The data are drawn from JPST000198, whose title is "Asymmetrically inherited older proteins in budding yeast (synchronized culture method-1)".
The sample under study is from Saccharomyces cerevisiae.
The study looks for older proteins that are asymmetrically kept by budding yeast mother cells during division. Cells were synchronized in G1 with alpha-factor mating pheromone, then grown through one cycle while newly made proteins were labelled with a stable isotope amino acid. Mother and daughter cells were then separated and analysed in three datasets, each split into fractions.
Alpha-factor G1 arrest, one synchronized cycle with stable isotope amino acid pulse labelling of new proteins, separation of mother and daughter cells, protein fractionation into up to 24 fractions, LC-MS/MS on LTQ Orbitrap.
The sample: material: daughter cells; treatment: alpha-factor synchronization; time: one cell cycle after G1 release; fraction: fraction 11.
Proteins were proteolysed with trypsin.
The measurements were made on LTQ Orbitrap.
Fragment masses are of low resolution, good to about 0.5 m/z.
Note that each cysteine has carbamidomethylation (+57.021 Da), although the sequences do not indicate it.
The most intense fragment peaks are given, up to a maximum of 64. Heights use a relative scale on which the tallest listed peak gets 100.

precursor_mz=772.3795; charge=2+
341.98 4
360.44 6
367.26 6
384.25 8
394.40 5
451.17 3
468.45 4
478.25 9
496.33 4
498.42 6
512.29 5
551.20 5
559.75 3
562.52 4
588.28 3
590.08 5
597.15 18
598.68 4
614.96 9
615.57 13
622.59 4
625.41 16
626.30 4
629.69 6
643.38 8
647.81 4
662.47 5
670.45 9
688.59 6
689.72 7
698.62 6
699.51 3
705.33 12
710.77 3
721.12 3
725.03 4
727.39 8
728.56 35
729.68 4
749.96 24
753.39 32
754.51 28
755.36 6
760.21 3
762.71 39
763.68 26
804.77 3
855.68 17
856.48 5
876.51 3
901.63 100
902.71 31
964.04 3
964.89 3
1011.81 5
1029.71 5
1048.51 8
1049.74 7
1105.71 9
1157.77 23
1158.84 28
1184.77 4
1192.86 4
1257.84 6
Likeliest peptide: unassigned
Measured neutral mass: 1542.744 Da